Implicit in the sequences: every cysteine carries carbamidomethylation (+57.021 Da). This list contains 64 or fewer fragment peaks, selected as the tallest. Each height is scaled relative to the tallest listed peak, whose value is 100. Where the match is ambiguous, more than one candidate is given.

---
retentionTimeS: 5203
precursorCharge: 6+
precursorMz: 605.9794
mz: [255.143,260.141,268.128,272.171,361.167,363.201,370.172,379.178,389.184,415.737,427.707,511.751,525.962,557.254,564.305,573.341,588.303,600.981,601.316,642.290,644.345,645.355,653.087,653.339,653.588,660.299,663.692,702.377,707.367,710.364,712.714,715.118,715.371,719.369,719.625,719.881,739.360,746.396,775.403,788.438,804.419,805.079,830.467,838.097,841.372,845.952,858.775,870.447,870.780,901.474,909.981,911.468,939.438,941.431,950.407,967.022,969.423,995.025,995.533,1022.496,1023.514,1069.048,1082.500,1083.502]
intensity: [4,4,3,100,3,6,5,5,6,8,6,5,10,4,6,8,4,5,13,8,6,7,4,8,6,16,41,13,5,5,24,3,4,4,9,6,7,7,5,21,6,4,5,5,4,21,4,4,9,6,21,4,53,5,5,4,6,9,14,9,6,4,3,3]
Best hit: MKEPSSPPPAPTSSTFGLQDGNLRAPHKESTLPR
Match confidence: 0.99
Monoisotopic mass: 3629.8260 Da; Error: +1.8 ppm; Share of listed intensity explained: 67%; Backbone bonds with an ion: 19 of 33; From protein: MICOS complex subunit MIC25 (CHCHD6, Q9BRQ6); Residues: 38-71; Neutral mass: 3629.833 Da
Matched peaks:
  272.171 y2
  573.341 y5
  702.377 y6
  830.467 y7
  415.737 y7++
  788.438 y14++
  525.962 y14+++
  845.952 y15++
  564.305 y15+++
  909.981 y16++
  995.025 y18++
  663.692 y18+++
  712.714 y19+++
  746.396 y20+++
  775.403 y21+++
  804.419 y22+++
  838.097 y23+++
  870.447 y24+++
  260.141 b2
  389.184 b3
  660.299 b6
  379.178 b7++
  427.707 b8++
  1022.496 b10
  511.751 b10++
  255.143 y2-NH3
  901.474 y16-NH3++
  642.290 b6-H2O
  370.172 b7-H2O++
  739.360 b15-H2O++
  363.201 int(PPPA)
  870.780 y24+++ 13C
  995.533 y18++ 13C

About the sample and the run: The study's record names Homo sapiens and Mus musculus. Proteolytic enzyme: trypsin. These spectra were measured on Q Exactive.